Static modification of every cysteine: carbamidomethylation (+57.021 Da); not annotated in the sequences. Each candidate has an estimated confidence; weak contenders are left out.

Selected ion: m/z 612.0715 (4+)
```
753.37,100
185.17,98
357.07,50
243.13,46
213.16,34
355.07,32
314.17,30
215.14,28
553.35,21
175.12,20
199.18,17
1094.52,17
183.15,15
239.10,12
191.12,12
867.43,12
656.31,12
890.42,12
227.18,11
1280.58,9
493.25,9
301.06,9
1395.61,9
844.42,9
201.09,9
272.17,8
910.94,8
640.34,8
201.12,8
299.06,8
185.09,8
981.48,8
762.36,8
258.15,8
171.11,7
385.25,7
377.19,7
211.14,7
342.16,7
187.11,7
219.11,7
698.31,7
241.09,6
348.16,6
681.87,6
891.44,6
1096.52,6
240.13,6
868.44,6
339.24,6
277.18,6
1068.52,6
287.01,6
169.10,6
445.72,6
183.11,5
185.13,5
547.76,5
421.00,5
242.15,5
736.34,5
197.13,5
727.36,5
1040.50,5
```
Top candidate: VILEAVSPLKDADGFHPYNFGR (99%)
Monoisotopic mass: 2444.2488 Da | Precursor error: +3.3 ppm | Protein match: Bifunctional protein FolD (folD, A0A0K2G8C4) | Taxon: Nitrospira moscoviensis | Measured neutral mass: 2444.257 Da | Stretches of unproven order: V1-I2, L3-V6, P8-L9, A12-D13, G14-F15, N19-G21
Peak annotations:
169.10  internal-VS-H2O
171.11  internal-AV
175.12  y_1+
183.15  internal-PL-CO
185.09  internal-SP
185.17  a_2+
187.11  internal-VS
199.18  internal-IL-CO
201.09  internal-EA
211.14  internal-PL
213.16  b_2+
215.14  internal-LE-CO
227.18  internal-IL
240.13  internal-AVS-H2O
243.13  internal-LE
258.15  internal-AVS
314.17  internal-LEA
339.24  internal-PLK
342.16  internal-GFH
377.19  y_6++
445.72  y_7++
493.25  y_4+
547.76  y_9++
640.34  internal-PLKDAD
656.31  y_5+
698.31  y_12++
736.34  y_6-NH3+
753.37  y_6+
762.36  y_13++
867.43  y_15++
890.42  y_7+
910.94  y_16++
1094.52  y_9+
1280.58  y_11+
1395.61  y_12+

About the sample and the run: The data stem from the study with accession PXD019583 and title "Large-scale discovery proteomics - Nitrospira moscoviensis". Biological source: Nitrospira moscoviensis. Sample conditions: strain: M-1; genome: NZ_CP011801.1; material: cells; medium: NOB mineral salts medium with nitrite; setting: membrane bioreactor, steady state; extract: membrane protein fraction (DDM solubilised). Enzyme used for proteolysis: trypsin. MS used: Q Exactive.